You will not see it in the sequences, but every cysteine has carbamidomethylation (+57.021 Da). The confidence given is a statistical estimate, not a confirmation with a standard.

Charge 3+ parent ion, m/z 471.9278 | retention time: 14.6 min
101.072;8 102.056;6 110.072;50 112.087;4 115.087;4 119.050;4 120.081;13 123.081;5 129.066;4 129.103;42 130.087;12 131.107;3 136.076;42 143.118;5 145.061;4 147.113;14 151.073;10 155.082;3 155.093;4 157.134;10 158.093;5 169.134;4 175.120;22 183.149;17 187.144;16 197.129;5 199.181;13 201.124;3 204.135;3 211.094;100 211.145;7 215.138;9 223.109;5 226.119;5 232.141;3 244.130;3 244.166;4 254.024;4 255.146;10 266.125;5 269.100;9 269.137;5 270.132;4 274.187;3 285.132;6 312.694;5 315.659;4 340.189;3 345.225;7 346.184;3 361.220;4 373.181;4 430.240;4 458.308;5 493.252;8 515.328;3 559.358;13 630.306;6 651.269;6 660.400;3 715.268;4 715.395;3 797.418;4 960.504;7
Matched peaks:
imm(Q): 101.07
imm(E): 102.06
imm(R-NH3): 112.09
b2: 145.06
y1-NH3: 158.09
y1: 175.12
b3-H2O: 226.12
b3: 244.13
y2: 274.19
y3: 361.22
y8: 960.50
Match: SGVPIEQDKVSVR (very likely)
Molecular formula: C60H104N18O21; Theoretical neutral mass: 1412.7623 Da; Error: -0.5 ppm; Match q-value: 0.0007; Protein match: Arginine biosynthesis bifunctional protein ArgJ (argJ, A0A0K2GBD1); Position in protein: 326-338; Protein's organism: Nitrospira moscoviensis; Neutral mass: 1412.762 Da

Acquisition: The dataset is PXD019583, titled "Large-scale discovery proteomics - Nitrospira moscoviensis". The material is from Nitrospira moscoviensis. Experimental condition: strain: M-1; genome: NZ_CP011801.1; material: cells; medium: NOB mineral salts medium with nitrite; setting: membrane bioreactor, steady state; extract: membrane protein fraction (DDM solubilised). Cleavage enzyme: trypsin. Instrument: Q Exactive.